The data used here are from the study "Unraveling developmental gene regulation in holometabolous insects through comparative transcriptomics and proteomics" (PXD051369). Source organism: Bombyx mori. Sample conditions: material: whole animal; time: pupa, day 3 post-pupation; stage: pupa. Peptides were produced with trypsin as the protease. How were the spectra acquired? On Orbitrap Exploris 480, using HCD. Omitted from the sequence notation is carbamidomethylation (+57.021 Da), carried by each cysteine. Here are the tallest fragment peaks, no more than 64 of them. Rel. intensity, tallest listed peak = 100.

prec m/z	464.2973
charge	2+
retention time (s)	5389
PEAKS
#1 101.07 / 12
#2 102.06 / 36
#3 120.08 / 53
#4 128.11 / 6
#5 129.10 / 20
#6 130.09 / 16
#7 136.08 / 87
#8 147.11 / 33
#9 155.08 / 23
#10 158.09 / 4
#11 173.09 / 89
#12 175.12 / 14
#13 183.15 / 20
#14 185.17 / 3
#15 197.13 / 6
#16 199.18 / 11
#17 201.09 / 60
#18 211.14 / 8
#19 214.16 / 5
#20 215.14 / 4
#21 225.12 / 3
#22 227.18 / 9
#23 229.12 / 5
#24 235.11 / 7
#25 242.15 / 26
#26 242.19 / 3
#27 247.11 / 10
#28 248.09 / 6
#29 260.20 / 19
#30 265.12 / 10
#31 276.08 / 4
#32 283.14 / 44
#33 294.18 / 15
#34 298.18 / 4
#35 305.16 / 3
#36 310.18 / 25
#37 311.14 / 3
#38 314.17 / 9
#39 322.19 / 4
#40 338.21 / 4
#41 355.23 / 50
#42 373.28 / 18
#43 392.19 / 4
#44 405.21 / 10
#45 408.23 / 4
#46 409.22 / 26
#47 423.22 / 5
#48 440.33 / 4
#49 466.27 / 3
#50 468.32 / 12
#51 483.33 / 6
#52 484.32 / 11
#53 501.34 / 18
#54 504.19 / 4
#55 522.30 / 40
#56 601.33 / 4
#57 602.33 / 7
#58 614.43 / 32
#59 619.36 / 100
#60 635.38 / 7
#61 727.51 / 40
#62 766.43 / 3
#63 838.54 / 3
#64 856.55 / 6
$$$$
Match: AELLQILK (very high, 99%)
Modified residues: none; Formula: C43H78N10O12; Error: -0.0 ppm; Share of listed intensity explained: 43%; From protein: RuvB-like helicase (101739823, A0A8R1WGY9); Order not shown by the fragments: none
Peak labels:
immonium Q: 101.07
immonium E: 102.06
y1-H2O: 129.10
y1-NH3: 130.09
y1: 147.11
a2: 173.09
b2: 201.09
y2-H2O: 242.19
y2: 260.20
b3: 314.17
internal-LLQ: 355.23
y3: 373.28
internal-LLQI: 468.32
y4-H2O: 483.33
y4-NH3: 484.32
y4: 501.34
y5: 614.43
y6: 727.51
y7-H2O: 838.54
y7: 856.55
Apparently also in the isolation window: YFPLSFR, charge 2, m/z 465.25; its peaks: y1 175.12, b2 311.14, y2 322.19, y3 409.22, y4 522.30, y5 619.36, y6 766.43